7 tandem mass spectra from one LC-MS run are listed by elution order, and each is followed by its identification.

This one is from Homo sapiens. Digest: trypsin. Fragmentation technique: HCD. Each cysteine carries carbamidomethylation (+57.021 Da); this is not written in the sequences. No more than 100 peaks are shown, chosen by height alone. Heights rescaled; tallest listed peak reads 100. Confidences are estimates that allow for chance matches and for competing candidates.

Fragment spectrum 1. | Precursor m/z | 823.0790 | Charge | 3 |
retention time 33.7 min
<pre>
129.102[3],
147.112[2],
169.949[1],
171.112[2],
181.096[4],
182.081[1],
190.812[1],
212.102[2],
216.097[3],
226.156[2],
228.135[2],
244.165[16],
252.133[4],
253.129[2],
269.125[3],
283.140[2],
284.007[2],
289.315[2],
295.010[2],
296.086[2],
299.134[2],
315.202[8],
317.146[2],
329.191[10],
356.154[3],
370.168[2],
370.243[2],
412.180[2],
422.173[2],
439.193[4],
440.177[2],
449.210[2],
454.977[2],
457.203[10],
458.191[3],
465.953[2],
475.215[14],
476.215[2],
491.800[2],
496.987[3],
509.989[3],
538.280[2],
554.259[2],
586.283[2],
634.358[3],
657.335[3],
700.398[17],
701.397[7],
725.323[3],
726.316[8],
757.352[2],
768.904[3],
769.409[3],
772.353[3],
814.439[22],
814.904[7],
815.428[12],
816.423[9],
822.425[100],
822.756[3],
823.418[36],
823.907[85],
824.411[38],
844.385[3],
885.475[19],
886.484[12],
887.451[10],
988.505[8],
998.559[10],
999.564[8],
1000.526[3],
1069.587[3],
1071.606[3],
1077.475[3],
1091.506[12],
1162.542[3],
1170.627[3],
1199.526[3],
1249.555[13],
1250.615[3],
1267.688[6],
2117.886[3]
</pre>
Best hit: GTSQTPNASSPGNPTALANGTVQAPK selected as M+1 [0.90]
Mods: none
Intensity explained: 31%
Bond coverage: 12 of 25
Interpreted peaks:
129.10  y1-H2O
147.11  y1
212.10  int(PN)
216.10  int(SQ)
226.16  y2-H2O
228.14  int(VQ)
244.17  y2
269.13  int(PGN)
283.14  int(PNA)
299.13  int(TSQ-H2O)
315.20  y3
317.15  int(TSQ)
356.15  b4-H2O
370.17  int(PNAS)
457.20  b5-H2O
458.19  b5-NH3
475.22  b5
476.22  b5 isotope
554.26  b6-H2O
634.36  y13++
700.40  y7
701.40  y7 isotope
757.35  b8
814.44  y8
844.39  b9
885.48  y9
886.48  y9 isotope
998.56  y10
999.56  y10 isotope
1069.59  y11
1199.53  b13
1267.69  y13

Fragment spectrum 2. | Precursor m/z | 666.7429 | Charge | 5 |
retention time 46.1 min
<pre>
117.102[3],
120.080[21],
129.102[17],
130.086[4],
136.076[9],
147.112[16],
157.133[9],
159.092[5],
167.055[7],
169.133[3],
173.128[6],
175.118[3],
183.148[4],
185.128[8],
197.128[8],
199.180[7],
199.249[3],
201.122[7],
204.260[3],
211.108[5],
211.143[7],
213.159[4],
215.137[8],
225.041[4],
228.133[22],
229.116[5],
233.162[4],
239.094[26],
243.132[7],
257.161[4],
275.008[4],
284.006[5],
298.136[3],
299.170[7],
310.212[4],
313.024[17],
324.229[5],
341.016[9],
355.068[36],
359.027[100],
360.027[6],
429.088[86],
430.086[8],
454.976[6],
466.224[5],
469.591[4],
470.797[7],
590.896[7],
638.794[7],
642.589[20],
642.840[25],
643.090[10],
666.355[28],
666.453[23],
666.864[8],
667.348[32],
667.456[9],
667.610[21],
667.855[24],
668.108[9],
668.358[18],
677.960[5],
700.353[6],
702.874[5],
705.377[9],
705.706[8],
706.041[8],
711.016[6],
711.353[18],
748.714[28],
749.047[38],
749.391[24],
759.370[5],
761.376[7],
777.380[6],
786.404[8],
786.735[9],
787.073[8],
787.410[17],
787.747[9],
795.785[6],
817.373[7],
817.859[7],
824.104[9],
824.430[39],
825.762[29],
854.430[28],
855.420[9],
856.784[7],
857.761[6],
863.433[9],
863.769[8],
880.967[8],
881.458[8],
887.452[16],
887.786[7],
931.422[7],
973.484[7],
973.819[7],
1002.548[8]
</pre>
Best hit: VQALEEANNDLENKIQDWYDKKGPAAIQK selected as M+1 [0.90]
Mods: none
Intensity explained: 16%
Bond coverage: 10 of 28
Interpreted peaks:
129.10  y1-H2O
130.09  y1-NH3
136.08  Imm-Y
147.11  y1
159.09  Imm-W
211.11  b2-NH3
228.13  b2
257.16  y2-H2O
299.17  b3
470.80  y9++
702.87  y12++
787.41  y20+++
787.75  y20+++ isotope
824.43  y14++
855.42  b8
863.43  y22+++
863.77  y22+++ isotope
880.97  y15++

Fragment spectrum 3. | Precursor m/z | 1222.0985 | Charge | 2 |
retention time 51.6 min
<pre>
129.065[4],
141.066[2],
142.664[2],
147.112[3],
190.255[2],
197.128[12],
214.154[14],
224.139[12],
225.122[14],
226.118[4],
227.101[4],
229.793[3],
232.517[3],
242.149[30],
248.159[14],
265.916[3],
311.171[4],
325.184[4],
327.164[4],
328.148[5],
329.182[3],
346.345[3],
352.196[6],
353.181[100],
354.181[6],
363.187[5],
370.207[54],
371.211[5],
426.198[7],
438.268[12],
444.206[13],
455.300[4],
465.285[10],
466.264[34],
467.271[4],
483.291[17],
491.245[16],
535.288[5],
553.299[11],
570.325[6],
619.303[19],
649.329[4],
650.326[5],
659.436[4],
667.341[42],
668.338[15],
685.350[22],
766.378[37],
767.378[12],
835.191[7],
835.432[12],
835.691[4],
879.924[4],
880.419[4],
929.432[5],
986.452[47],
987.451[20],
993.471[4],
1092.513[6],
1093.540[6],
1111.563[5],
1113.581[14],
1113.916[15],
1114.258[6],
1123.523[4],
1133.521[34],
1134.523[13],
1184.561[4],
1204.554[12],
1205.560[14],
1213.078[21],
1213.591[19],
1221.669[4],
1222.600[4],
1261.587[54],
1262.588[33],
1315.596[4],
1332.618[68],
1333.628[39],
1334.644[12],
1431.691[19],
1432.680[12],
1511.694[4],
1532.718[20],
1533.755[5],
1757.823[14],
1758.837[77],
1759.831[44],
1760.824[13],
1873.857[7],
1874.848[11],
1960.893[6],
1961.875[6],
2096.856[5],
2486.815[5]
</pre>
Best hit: QLQLSDPQ(+0.98)TVAGAFGYFQQDTK [0.90]
Mods: deamidation on Q8
Intensity explained: 83%
Bond coverage: 19 of 21
Interpreted peaks:
129.07  int(AG)
147.11  y1
214.15  a2
224.14  b2-H2O
225.12  b2-NH3
227.10  int(PQ(+0.98))
242.15  b2
248.16  y2
311.17  int(QLS-H2O)
328.15  int(PQ(+0.98)T)
329.18  int(QLS)
352.20  b3-H2O
353.18  b3-NH3
354.18  b3-NH3 isotope
363.19  y3
370.21  b3
371.21  b3 isotope
444.21  int(QLSD)
455.30  a4
465.29  b4-H2O
466.26  b4-NH3
467.27  b4-NH3 isotope
483.29  b4
491.25  y4
553.30  b5-NH3
570.33  b5
619.30  y5
667.34  b6-H2O
668.34  b6-H2O isotope
685.35  b6
766.38  y6
767.38  y6 isotope
879.92  y16++
880.42  y16++ isotope
929.43  y7
986.45  y8
987.45  y8 isotope
1092.51  y20-H2O++
1093.54  b10-H2O
1111.56  b10
1133.52  y9
1134.52  y9 isotope
1204.55  y10
1205.56  y10 isotope
1213.08  precursor-H2O++
1261.59  y11
1262.59  y11 isotope
1315.60  y12-NH3
1332.62  y12
1333.63  y12 isotope
1431.69  y13
1532.72  y14
1758.84  y16
1759.83  y16 isotope
1760.82  y16 2nd isotope
1873.86  y17
1874.85  y17 isotope
1960.89  y18

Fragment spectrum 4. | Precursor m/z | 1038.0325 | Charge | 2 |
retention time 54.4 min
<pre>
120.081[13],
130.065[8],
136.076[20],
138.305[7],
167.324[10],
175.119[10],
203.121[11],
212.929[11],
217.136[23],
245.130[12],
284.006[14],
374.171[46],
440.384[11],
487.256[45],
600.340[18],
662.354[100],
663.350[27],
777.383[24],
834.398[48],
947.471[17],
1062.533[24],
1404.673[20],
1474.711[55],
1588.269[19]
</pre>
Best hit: MIELLADNINLGDPSSMLK selected as M+1 [0.90]
Mods: none
Intensity explained: 63%
Bond coverage: 7 of 18
Interpreted peaks:
217.14  a2
245.13  b2
374.17  b3
487.26  b4
600.34  b5
662.35  y6
777.38  y7
834.40  y8
1474.71  y14

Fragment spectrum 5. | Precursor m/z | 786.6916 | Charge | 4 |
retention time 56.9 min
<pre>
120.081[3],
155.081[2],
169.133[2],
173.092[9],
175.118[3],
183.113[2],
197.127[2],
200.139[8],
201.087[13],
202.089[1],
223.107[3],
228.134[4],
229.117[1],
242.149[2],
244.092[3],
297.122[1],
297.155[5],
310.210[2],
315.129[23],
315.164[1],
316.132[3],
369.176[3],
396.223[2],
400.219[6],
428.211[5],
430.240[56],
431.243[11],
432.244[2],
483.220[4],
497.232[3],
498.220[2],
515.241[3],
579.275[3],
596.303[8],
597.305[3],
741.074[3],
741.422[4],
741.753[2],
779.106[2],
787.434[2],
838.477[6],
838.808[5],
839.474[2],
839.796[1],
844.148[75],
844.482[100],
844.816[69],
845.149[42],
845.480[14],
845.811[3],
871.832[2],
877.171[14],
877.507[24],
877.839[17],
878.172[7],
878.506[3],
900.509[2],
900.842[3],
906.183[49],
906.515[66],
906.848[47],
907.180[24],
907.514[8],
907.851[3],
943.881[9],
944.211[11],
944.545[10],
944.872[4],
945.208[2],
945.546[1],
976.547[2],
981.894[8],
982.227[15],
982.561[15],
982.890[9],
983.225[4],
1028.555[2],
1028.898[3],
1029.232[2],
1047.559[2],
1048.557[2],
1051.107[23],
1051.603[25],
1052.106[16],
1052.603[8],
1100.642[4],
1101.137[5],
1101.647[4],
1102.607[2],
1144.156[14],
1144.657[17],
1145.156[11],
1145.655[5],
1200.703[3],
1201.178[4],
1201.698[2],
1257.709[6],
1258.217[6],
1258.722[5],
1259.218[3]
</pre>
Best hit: AENLSVPVIGALLRFNQAILVSRHDPASR [0.90]
Mods: none
Intensity explained: 75%
Bond coverage: 8 of 28
Interpreted peaks:
120.08  Imm-F
169.13  int(VP-CO)
173.09  a2
175.12  y1
197.13  int(VP)
200.14  int(NL-CO)
201.09  b2
202.09  b2 isotope
228.13  int(NL)
242.15  int(IGA)
244.09  int(EN)
297.12  b3-H2O
297.16  int(NLS-H2O)
310.21  int(PVI)
315.13  b3
315.16  int(NLS)
316.13  b3 isotope
400.22  a4
428.21  b4
430.24  y4
431.24  y4 isotope
432.24  y4 2nd isotope
497.23  b5-H2O
498.22  b5-NH3
515.24  b5
596.30  b6-H2O
597.31  b6-H2O isotope
741.07  y20+++
844.15  y23+++
844.48  y23+++ isotope
844.82  y23+++ 2nd isotope
845.15  y23+++ 3rd isotope
877.17  y24+++
877.51  y24+++ isotope
877.84  y24+++ 2nd isotope
878.17  y24+++ 3rd isotope
906.18  y25+++
906.52  y25+++ isotope
906.85  y25+++ 2nd isotope
907.18  y25+++ 3rd isotope
943.88  y26+++
944.21  y26+++ isotope
944.55  y26+++ 2nd isotope
944.87  y26+++ 3rd isotope
981.89  y27+++
982.23  y27+++ isotope
982.56  y27+++ 2nd isotope
982.89  y27+++ 3rd isotope
1102.61  y20-NH3++

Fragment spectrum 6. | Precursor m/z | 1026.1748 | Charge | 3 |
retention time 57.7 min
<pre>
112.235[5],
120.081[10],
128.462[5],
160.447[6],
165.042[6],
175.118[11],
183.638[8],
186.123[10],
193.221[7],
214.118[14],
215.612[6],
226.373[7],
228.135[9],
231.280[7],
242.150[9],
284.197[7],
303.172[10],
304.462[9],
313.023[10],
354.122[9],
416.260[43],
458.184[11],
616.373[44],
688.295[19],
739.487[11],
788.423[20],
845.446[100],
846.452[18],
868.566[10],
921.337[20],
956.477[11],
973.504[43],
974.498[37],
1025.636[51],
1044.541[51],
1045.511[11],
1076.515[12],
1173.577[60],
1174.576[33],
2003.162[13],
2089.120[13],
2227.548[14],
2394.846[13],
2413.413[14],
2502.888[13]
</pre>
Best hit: NVEDMVQFINNILDGTVEAQGGDSILQR selected as M+1 [0.90]
Mods: none
Intensity explained: 63%
Bond coverage: 13 of 27
Interpreted peaks:
120.08  Imm-F
175.12  y1
186.12  a2
214.12  b2
228.14  int(VQ)
242.15  int(LQ)
303.17  y2
416.26  y3
458.18  b4
616.37  y5
688.30  b6
788.42  y7
845.45  y8
846.45  y8 isotope
956.48  y9-NH3
973.50  y9
1044.54  y10
1076.52  b9
1173.58  y11
1174.58  y11 isotope

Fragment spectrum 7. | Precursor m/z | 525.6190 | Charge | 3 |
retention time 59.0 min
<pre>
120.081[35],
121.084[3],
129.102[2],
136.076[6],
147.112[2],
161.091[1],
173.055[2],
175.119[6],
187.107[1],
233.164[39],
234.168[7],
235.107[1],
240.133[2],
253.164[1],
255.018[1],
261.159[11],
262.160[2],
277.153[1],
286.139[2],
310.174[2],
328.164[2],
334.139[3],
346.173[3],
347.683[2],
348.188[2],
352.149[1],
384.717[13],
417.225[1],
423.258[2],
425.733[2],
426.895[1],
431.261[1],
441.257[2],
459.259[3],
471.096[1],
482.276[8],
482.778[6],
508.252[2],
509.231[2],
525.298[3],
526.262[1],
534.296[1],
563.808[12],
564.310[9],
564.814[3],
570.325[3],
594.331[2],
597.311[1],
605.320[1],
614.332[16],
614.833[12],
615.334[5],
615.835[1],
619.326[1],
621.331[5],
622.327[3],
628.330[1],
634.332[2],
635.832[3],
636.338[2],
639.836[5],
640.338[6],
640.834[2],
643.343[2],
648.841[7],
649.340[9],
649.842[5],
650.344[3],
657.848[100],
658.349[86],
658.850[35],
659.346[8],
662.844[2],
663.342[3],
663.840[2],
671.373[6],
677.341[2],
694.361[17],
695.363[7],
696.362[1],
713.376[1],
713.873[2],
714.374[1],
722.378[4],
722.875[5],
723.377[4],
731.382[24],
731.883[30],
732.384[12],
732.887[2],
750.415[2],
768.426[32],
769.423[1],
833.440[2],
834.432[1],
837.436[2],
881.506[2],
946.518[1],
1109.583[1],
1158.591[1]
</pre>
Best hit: LFSTYLRPPHTSR [0.99]
Mods: none
Intensity explained: 79%
Bond coverage: 9 of 12
Interpreted peaks:
120.08  Imm-F
121.08  Imm-F isotope
136.08  Imm-Y
175.12  y1
233.16  a2
234.17  a2 isotope
235.11  int(FS)
261.16  b2
262.16  b2 isotope
277.15  int(YL)
334.14  int(STY-H2O)
346.17  y3-NH3
347.68  y6++
352.15  int(STY)
417.23  y7-NH3++
425.73  y7++
482.28  y8++
482.78  y8++ isotope
563.81  y9++
564.31  y9++ isotope
564.81  y9++ 2nd isotope
597.31  y5
614.33  y10++
614.83  y10++ isotope
615.33  y10++ 2nd isotope
615.84  y10++ 3rd isotope
648.84  b11-NH3++
649.34  y11-NH3++
649.84  y11-NH3++ isotope
650.34  y11-NH3++ 2nd isotope
657.85  y11++
658.35  y11++ isotope
658.85  y11++ 2nd isotope
659.35  y11++ 3rd isotope
677.34  y6-NH3
694.36  y6
695.36  y6 isotope
696.36  y6 2nd isotope
722.38  y12-H2O++
722.88  y12-NH3++
723.38  y12-NH3++ isotope
731.38  y12++
731.88  y12++ isotope
732.38  y12++ 2nd isotope
732.89  y12++ 3rd isotope
833.44  y7-NH3
946.52  y8-NH3
1109.58  y9-NH3